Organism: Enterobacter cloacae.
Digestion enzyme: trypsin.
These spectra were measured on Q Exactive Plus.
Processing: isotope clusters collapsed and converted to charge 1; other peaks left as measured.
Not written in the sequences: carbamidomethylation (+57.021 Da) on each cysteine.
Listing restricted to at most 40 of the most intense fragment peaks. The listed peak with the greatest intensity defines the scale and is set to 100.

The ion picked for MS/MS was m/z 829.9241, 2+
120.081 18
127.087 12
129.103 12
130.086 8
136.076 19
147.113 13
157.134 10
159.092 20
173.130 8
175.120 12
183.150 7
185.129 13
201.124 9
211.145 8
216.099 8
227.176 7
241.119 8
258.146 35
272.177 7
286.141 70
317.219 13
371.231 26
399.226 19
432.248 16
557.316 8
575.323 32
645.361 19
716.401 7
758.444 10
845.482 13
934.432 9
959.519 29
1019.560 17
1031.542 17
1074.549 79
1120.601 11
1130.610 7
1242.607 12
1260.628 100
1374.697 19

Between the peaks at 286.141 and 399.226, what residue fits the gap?
It works out to 113.085, which fits leucine or isoleucine (L/I) (residue mass 113.084).

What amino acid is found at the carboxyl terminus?
Lysine, written K.

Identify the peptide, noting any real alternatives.
#1 N[+0.9840]GLLWDNSLNVDGIK	firm, 98%

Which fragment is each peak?
  147.113 y1+ +K
  317.219 y3+ +GI
  432.248 y4+ +D
  645.361 y6+ +NV
  758.444 y7+ +L
  845.482 y8+ +S
  959.519 y9+ +N
  1074.549 y10+ +D
  1260.628 y11+ +W
  286.141 b3+ +N[+0.9840]GL
  399.226 b4+ +L
  129.103 y1-H2O+
  130.086 y1-NH3+
  1242.607 y11-H2O+
  258.146 a3+
  371.231 a4+
  173.130 int(SL-CO)
  201.124 int(SL)
  227.176 int(LL)
  159.092 imm. W

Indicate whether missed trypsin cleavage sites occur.
None were missed.

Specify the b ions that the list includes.
b3 and b4.

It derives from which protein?
serine-type D-Ala-D-Ala carboxypeptidase (DN595_19810, A0AB37VEH6), residues 228 to 242 (other genes whose proteins hold it: 6).

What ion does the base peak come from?
The signal at m/z 1260.628 is annotated y11+: the last 11 residues (WDNSLNVDGIK), charge 1+.